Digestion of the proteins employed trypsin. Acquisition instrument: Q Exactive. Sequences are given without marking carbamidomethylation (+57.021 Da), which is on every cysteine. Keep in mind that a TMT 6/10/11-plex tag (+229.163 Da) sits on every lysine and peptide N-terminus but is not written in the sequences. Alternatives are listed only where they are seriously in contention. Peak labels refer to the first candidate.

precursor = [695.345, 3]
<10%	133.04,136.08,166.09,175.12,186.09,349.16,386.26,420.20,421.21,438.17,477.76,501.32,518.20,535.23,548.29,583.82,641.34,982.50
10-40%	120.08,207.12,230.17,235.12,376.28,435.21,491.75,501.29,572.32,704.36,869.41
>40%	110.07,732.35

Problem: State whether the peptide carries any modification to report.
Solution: The answer is no.

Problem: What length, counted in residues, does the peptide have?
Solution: 17 amino acid residues.

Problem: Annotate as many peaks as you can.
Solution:
imm(H)	110.07
imm(F)	120.08
imm(C(cam))	133.04
y1	166.09
int(NA)	186.09
int(PH-CO)	207.12
tag ion	230.17
int(PH)	235.12
int(PHN)	349.16
b2	386.26
int(APHN)	420.20
b6²⁺	435.21
int(HNAD)	438.17
b7²⁺	491.75
b3	501.29
int(PHNAD)	535.23
b8²⁺	548.29
b4	572.32
b9²⁺	583.82
a5	704.36
b5	732.35
b6	869.41
b7	982.50

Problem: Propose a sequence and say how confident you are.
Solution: GVDACHLLAPHNADFAF
Match confidence: 0.99
Other possibilities: nothing close

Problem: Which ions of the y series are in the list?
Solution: y1.

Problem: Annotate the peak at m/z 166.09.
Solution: The peak at m/z 166.09 is the ion y1, which here means the last residue (F), charge 1+.

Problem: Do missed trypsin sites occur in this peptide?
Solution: No.

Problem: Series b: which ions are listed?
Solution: b2, b3, b4, b5, b6, b7, b8 and b9.